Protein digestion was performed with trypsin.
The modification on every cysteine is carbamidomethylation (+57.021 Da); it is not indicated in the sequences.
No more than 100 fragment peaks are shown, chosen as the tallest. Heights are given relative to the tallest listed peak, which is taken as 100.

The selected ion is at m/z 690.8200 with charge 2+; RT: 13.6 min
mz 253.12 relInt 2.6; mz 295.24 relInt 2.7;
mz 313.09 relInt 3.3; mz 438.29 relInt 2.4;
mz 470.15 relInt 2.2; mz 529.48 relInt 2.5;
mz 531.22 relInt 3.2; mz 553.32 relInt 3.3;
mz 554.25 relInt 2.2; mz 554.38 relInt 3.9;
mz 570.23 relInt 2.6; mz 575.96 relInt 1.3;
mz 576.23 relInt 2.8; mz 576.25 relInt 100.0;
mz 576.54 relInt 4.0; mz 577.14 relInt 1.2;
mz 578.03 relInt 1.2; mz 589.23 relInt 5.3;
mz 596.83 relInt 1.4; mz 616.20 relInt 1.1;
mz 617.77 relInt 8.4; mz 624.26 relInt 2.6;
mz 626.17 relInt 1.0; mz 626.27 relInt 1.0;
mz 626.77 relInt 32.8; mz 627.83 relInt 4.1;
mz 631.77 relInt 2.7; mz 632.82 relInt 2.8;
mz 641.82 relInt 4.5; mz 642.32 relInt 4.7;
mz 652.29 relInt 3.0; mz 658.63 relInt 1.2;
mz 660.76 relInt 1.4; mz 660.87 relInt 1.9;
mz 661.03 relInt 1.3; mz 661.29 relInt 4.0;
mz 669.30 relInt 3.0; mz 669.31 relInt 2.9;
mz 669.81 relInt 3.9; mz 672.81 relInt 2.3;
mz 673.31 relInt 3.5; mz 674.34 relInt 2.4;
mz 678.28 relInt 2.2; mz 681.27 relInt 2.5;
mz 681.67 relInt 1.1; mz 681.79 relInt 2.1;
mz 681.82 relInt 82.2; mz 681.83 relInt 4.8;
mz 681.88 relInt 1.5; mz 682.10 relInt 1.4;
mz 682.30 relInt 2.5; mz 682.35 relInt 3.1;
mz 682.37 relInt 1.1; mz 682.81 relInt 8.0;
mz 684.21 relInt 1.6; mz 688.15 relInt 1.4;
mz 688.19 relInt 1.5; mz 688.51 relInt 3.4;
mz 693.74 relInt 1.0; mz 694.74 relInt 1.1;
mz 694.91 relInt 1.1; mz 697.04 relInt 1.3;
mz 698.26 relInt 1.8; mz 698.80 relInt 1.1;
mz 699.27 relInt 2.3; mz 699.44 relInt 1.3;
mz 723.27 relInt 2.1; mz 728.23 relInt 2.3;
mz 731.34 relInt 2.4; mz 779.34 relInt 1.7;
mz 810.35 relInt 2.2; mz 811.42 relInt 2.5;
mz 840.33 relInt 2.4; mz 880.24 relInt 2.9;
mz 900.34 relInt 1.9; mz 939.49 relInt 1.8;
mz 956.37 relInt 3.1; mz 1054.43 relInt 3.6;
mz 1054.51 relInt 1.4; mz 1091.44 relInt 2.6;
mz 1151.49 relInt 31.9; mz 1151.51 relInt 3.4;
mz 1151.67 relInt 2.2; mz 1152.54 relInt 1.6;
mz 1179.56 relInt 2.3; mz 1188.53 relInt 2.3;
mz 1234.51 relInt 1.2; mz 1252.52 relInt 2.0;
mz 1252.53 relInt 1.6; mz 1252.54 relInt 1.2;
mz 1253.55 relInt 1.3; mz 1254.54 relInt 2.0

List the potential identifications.
  KTPY(ph)EEQLHR, 99%

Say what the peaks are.
y(4) 553.32, b(4) 570.23, y(8)^2 576.25, y(9)-H2O^2 617.77, y(9)^2 626.77, prec-H3PO4^2 641.82, prec-H3PO4^2 M+1 642.32, b(5)-H2O 681.27, prec-H2O^2 681.82, prec-NH3^2 682.30, y(5) 682.37, b(5) 699.27, y(6) 811.42, b(7) 956.37, y(7) 1054.43, y(8) 1151.49, y(9)-H2O 1234.51, y(9) 1252.54, y(9) M+1 1253.55

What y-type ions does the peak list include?
y4, y5, y6, y7, y8 and y9.

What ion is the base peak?
m/z 576.25, ion y(8)^2, the last 8 residues (PYEEQLHR), charge 2+.

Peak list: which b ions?
b4, b5 and b7.